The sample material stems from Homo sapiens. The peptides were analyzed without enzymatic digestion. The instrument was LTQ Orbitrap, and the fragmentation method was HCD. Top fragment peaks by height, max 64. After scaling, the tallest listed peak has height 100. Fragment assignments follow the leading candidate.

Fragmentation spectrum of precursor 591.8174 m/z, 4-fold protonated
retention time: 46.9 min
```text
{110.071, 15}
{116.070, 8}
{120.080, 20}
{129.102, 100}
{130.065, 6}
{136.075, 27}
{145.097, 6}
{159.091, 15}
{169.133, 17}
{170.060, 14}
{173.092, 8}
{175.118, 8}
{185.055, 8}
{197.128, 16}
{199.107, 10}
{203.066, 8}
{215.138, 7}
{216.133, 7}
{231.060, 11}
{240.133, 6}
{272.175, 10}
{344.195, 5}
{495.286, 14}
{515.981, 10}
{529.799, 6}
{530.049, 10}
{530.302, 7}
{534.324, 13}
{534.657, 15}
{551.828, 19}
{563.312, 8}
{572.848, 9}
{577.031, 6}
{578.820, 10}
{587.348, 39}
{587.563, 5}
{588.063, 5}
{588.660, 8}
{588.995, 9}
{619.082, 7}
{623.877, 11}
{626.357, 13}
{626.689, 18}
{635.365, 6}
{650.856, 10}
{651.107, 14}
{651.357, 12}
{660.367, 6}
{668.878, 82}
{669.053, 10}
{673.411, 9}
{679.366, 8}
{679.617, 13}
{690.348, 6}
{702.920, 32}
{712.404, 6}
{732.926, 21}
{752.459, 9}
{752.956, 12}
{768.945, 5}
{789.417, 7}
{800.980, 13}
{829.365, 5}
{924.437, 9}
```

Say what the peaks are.
y1 +R at 175.118 | y9 2+ at 495.286 | y10 2+ +I at 551.828 | y11 2+ +A at 587.348 | y12 2+ +Y at 668.878 | y13 2+ +K at 732.926 | y16 3+ +NNA at 588.660 | y17 3+ +L at 626.357 | y18 3+ +K at 669.053 | b2 +DD at 231.060 | b7 at 829.365 | y12-NH3 2+ at 660.367 | a2 at 203.066 | precursor-NH3 4+ at 587.563 | Y immonium at 136.075 | y16 3+ isotope at 588.995 | y17 3+ isotope at 626.689

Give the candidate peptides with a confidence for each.
DDEKLNNAKYAISMARKIGAR (very strong, 99%)

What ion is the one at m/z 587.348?
What appears at m/z 587.348 is y11 2+, namely the last 11 residues (AISMARKIGAR), charge 2+.

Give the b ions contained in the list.
b2 and b7.

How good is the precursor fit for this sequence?
With a calculated m/z of 591.8168, the error comes to +1.1 ppm.

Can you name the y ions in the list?
y1, y9, y10, y11, y12, y13, y16, y17 and y18.